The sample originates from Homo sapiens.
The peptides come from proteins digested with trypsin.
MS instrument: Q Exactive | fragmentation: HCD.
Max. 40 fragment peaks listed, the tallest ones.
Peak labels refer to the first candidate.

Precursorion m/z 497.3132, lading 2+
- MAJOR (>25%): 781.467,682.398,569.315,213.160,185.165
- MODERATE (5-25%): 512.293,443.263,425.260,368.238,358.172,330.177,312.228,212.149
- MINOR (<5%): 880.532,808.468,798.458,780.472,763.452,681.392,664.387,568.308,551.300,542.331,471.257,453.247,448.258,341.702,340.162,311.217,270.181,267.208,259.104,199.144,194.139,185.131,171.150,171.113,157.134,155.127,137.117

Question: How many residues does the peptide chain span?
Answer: Peptide length = 11 residues.

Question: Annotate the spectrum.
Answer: 155.13 y1 +K[Label:13C(6)15N(2)], 212.15 y2 +G, 311.22 y3 +V, 368.24 y4 +G, 425.26 y5 +G, 512.29 y6 +S, 569.32 y7 +G, 682.40 y8 +L, 341.70 y8++, 781.47 y9 +V, 880.53 y10 +V, 213.16 b2 +LV, 312.23 b3 +V, 137.12 y1-H2O, 194.14 y2-H2O, 551.30 y7-H2O, 664.39 y8-H2O, 763.45 y9-H2O, 185.17 a2, 171.11 int LG, 171.15 int VV-CO, 199.14 int VV, 259.10 int GSGG, 270.18 int VLG

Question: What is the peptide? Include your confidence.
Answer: LVVLGSGGVGK[Label:13C(6)15N(2)] 99%

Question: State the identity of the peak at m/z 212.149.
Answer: Peak m/z 212.149 -> y2: the last 2 residues (GK), charge 1+.

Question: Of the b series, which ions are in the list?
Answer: b2 and b3.

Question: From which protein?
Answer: Ras-related protein Rap-1A (RAP1A, P62834), residues 6 to 16 (shared; other genes: 1).

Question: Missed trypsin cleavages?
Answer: None present.